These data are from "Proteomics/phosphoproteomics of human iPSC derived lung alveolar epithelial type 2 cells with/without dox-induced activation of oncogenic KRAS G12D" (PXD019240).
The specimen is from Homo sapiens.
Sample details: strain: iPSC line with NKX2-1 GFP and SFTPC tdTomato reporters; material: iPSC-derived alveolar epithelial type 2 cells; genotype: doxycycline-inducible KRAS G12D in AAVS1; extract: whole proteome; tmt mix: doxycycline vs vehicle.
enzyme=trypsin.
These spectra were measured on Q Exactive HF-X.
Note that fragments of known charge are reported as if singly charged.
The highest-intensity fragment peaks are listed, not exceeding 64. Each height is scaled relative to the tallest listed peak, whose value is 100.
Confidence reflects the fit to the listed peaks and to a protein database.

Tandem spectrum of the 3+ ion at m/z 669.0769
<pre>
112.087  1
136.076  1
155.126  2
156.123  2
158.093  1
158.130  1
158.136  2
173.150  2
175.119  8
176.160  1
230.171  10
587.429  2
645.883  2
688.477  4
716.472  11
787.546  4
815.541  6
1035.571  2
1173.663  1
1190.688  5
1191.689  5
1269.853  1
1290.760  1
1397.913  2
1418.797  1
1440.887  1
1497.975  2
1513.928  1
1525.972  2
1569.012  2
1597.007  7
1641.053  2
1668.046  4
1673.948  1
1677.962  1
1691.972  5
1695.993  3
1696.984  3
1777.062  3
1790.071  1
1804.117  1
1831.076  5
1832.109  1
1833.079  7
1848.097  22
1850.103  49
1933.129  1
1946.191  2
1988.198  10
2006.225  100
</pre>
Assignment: (+229.16)-K(+229.16)EVPK(+229.16)QQAAYR
Confidence: 99%
Theoretical neutral mass: 2004.2089 Da
Mass error: -0.0 ppm
Cleavages seen: 9 of 10
Measured neutral mass: 2004.209 Da
Residues whose order the peaks leave open: P4-K5
Assignments:
112.087 Imm-R-NH3
136.076 Imm-Y
158.093 y1-NH3+
175.119 y1+
230.171 tag ion
587.429 b1+
688.477 a2+
716.472 b2+
787.546 a3+
815.541 b3+
1173.663 y8-NH3+
1190.688 y8+
1191.689 y8+ iso1
1269.853 b5+
1397.913 b6+
1418.797 y10+
1497.975 a7+
1525.972 b7+
1569.012 a8+
1597.007 b8+
1668.046 b9+